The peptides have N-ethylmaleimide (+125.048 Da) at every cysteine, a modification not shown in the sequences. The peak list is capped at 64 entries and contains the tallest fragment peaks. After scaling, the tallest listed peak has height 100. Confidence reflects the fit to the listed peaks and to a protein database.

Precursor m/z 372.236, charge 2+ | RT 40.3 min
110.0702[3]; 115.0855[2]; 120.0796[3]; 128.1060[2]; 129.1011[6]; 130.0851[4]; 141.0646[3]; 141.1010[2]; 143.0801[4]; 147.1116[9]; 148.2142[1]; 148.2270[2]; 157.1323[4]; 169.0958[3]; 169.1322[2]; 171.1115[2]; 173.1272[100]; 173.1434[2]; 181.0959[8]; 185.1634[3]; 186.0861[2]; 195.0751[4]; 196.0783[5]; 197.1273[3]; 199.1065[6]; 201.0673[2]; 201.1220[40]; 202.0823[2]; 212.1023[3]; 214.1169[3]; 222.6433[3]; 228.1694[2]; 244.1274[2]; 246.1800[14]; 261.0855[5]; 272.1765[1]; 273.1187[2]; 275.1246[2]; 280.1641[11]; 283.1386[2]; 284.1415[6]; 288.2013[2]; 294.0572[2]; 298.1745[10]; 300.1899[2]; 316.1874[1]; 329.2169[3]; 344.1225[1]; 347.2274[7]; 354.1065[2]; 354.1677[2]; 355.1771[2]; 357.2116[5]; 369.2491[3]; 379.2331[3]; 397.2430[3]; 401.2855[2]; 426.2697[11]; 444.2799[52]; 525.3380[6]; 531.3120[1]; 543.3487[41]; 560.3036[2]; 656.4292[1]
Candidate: SLVPTVK
Conf.: confident, 99%
PTMs: none
Formula: C34H62N8O10
Explained intensity: 78%
Bond coverage: 6 of 6
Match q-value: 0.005
Observed mass: 742.457 Da
Cleavage: one end was not made by the enzyme
Stretches of unproven order: none
Ion assignments:
- 147.1116: y1
- 246.1800: y2
- 347.2274: y3
- 444.2799: y4
- 222.6433: y4++
- 543.3487: y5
- 272.1765: y5++
- 656.4292: y6
- 201.1220: b2
- 300.1899: b3
- 397.2430: b4
- 129.1011: y1-H2O
- 130.0851: y1-NH3
- 228.1694: y2-H2O
- 329.2169: y3-H2O
- 426.2697: y4-H2O
- 525.3380: y5-H2O
- 379.2331: b4-H2O
- 173.1272: a2
- 369.2491: a4
- 169.1322: int VP-CO
- 171.1115: int PT-CO
- 181.0959: int PT-H2O
- 197.1273: int VP
- 199.1065: int PT
- 280.1641: int VPT-H2O
- 298.1745: int VPT

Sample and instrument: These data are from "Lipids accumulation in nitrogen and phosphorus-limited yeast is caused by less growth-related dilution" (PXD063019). Species listed for the study: Yarrowia lipolytica and Rhodotorula toruloides. Experimental condition: strain: IFO0880; material: cells; method: label-free data-dependent acquisition, Orbitrap Fusion Lumos. Digested with trypsin. Acquired with HCD fragmentation.